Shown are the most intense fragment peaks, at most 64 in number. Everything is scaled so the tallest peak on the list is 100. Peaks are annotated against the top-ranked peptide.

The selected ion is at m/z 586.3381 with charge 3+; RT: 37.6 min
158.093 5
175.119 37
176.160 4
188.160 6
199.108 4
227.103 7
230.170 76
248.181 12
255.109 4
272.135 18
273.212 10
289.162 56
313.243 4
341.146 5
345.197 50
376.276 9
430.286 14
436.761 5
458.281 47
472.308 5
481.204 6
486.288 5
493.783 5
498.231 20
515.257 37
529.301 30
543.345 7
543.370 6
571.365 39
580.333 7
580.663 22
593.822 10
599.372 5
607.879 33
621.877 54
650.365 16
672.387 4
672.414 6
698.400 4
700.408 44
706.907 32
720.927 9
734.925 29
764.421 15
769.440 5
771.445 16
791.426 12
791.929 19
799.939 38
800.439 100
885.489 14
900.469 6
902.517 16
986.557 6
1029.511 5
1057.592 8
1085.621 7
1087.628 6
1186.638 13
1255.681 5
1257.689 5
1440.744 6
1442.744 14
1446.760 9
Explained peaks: {"158.09": "y1-NH3", "175.12": "y1", "199.11": "int(PE-CO)", "227.10": "int(PE)", "230.17": "tag ion", "272.14": "y2-NH3", "289.16": "y2", "341.15": "int(PEN)", "345.20": "b1", "430.29": "a2", "436.76": "y5^2+", "458.28": "b2", "472.31": "int(NK(+229.16))", "493.78": "y6^2+", "498.23": "y4-NH3", "515.26": "y4", "529.30": "y7^2+", "543.35": "int(ANK(+229.16))", "543.37": "a3", "571.37": "b3", "580.33": "parent-H2O^3+", "580.66": "parent-NH3^3+", "593.82": "y8^2+", "621.88": "b7^2+", "650.37": "y9^2+", "672.39": "int(EANK(+229.16))", "672.41": "a4", "698.40": "y10-NH3^2+", "700.41": "b4", "706.91": "y10^2+", "734.93": "b9^2+", "771.45": "b5", "885.49": "b6", "986.56": "y6", "1057.59": "y7", "1186.64": "y8"}
Best candidate: (+229.16)-DLIEANK(+229.16)PENR
Certainty: almost certain
Error: +2.3 ppm; Matched intensity: 67%; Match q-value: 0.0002; From protein: Purple acid phosphatase (Dmel\CG1637, Q9VZ57); Protein positions: 273-283; Observed mass: 1755.992 Da; Stretches of unproven order: P8-E9

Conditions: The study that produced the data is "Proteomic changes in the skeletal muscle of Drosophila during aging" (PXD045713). Biological source: Drosophila melanogaster. Conditions of this sample: run type: fraction series; strain: w1118; material: thorax (skeletal muscle), male; mixed conditions: age 1 week and 8 weeks; fraction: 13. The digest was prepared with trypsin. The measurements used Orbitrap Fusion as the mass spectrometer and HCD for fragmentation.